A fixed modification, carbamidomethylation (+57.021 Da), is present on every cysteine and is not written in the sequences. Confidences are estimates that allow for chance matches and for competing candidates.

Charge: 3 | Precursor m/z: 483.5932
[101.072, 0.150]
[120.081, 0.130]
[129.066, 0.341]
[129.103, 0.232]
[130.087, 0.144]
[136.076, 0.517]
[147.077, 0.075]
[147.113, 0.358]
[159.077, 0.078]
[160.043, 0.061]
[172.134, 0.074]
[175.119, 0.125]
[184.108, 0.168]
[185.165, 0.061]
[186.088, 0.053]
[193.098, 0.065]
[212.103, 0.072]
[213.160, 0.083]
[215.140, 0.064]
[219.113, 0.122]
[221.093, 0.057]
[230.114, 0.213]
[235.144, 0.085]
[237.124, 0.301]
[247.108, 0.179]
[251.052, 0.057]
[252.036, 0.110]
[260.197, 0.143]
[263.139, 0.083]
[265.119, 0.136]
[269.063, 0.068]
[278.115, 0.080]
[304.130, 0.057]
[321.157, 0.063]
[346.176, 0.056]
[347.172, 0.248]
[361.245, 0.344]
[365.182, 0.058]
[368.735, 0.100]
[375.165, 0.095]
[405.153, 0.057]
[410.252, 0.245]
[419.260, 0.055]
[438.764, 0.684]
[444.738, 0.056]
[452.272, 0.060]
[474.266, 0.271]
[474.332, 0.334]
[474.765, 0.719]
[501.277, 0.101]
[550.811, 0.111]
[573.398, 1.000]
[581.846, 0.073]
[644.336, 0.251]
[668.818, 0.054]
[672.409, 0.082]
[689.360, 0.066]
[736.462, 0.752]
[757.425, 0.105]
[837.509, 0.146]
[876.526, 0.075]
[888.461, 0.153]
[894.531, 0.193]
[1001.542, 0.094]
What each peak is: 175.119 = y1 +R; 644.336 = y5; 757.425 = y6 +L; 888.461 = y7 +M; 444.738 = y7++; 1001.542 = y8 +I; 501.277 = y8++; 550.811 = y9++ +V; 689.360 = y12++ +GGY; 129.066 = b2 +AG; 186.088 = b3 +G; 101.072 = a2; 136.076 = immonium Y
Interpretation: AGGYVIMLPKEDR, probability 99%
PTMs: none | Calculated mass: 1447.7493 Da | Explained intensity: 19% | Bond coverage: 9 of 12 | Measured neutral mass: 1447.758 Da | Stretches of unproven order: P9-D12

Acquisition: The specimen is from Cohnella sp. Recorded for this sample: strain: 56 VKM B-36720; genome: JAZDQE000000000; material: culture supernatant (secretome); extract: in-gel tryptic digest. The peptides come from proteins digested with trypsin. Acquisition details: instrument Q Exactive HF, fragmentation HCD.